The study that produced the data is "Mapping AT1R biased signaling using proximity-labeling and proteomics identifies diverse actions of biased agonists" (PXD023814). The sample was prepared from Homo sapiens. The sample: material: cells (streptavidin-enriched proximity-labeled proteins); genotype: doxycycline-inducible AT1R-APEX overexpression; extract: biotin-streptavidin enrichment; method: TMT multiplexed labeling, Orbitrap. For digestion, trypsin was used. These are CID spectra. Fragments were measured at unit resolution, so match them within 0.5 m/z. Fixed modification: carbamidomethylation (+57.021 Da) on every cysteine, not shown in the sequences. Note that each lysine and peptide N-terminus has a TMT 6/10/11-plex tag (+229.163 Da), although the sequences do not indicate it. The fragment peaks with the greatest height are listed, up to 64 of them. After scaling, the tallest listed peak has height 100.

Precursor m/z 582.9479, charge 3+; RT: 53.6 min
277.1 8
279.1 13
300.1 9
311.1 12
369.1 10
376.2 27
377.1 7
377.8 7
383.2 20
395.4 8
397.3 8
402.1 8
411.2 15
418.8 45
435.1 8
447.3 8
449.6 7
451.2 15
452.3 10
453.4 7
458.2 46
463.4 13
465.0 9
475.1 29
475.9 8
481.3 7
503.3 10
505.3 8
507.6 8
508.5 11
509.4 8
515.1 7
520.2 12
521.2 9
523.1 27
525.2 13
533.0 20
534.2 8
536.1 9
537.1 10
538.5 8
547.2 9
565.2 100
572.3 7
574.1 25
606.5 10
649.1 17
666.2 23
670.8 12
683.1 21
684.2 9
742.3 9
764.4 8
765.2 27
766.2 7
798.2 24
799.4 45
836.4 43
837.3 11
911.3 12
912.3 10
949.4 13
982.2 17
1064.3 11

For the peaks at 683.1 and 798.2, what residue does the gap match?
Gap: 115.1 | Match: aspartate (D) | Residue mass: 115.0

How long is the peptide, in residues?
12 residues long.

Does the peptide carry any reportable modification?
The answer is no.

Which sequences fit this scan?
- LCYVALDFEQEM	almost certain

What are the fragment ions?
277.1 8 ?
279.1 13 y2
300.1 9 ?
311.1 12 ?
369.1 10 ?
376.2 27 ?
377.1 7 ?
377.8 7 ?
383.2 20 ?
395.4 8 ?
397.3 8 ?
402.1 8 ?
411.2 15 ?
418.8 45 b5++
435.1 8 ?
447.3 8 ?
449.6 7 ?
451.2 15 ?
452.3 10 ?
453.4 7 ?
458.2 46 ?
463.4 13 ?
465.0 9 ?
475.1 29 a2 or b6++
475.9 8 ?
481.3 7 ?
503.3 10 b2
505.3 8 ?
507.6 8 ?
508.5 11 ?
509.4 8 ?
515.1 7 ?
520.2 12 ?
521.2 9 ?
523.1 27 ?
525.2 13 ?
533.0 20 ?
534.2 8 ?
536.1 9 y4
537.1 10 ?
538.5 8 ?
547.2 9 ?
565.2 100 ?
572.3 7 ?
574.1 25 ?
606.5 10 b8++
649.1 17 ?
666.2 23 b3
670.8 12 b9++
683.1 21 y5
684.2 9 y5 isotope
742.3 9 ?
764.4 8 ?
765.2 27 b4
766.2 7 b4 isotope
798.2 24 y6
799.4 45 b11++
836.4 43 b5
837.3 11 b5 isotope
911.3 12 y7
912.3 10 ?
949.4 13 b6
982.2 17 ?
1064.3 11 y9-NH3 or b7

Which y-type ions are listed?
y2, y4, y5, y6 and y7.

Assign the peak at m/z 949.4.
m/z 949.4 represents b6, namely the first 6 residues (LCYVAL), charge 1+.

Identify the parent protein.
Actin, cytoplasmic 2 (ACTG1, P63261), residues 216 to 227; the same sequence is also encoded elsewhere (other genes: 6).

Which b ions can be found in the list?
b2, b3, b4, b5, b6, b8, b9 and b11.